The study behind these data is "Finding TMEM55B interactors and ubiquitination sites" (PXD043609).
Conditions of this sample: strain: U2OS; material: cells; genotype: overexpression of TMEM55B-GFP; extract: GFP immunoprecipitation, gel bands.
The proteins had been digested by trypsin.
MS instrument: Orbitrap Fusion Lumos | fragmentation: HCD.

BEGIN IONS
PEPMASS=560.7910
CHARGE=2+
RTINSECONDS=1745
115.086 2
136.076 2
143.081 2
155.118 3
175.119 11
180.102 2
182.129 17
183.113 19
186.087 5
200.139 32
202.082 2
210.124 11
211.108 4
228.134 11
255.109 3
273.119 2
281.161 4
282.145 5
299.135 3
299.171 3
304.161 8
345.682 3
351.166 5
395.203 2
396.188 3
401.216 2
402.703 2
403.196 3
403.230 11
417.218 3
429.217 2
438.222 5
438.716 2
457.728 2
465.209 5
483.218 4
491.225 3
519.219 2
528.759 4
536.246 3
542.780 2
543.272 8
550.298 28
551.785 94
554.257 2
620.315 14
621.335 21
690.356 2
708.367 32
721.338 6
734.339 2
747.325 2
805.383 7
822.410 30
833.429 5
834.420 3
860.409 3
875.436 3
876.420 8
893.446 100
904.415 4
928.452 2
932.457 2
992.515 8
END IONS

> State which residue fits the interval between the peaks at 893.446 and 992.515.
Here the gap is 99.069, a match for valine (V) with its residue mass of 99.068.

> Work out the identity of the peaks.
175.119 [y1]; 304.161 [y2]; 403.230 [y3]; 550.298 [y4]; 621.335 [y5]; 708.367 [y6]; 822.410 [y7]; 893.446 [y8]; 992.515 [y9]; 228.134 [b2]; 299.171 [b3]; 690.356 [y6-H2O]; 345.682 [y6-H2O 2+]; 805.383 [y7-NH3]; 402.703 [y7-H2O 2+]; 403.196 [y7-NH3 2+]; 875.436 [y8-H2O]; 876.420 [y8-NH3]; 438.222 [y8-H2O 2+]; 438.716 [y8-NH3 2+]; 210.124 [b2-H2O]; 211.108 [b2-NH3]; 281.161 [b3-H2O]; 282.145 [b3-NH3]; 395.203 [b4-H2O]; 396.188 [b4-NH3]; 483.218 [b5-NH3]; 554.257 [b6-NH3]; 928.452 [b9-H2O]; 200.139 [a2]; 551.785 [precursor-H2O 2+]; 186.087 [int(AN)]; 202.082 [int(NS)]; 255.109 [int(ANS-H2O)]; 273.119 [int(ANS)]

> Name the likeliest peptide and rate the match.
1. QVANSAFVER 99%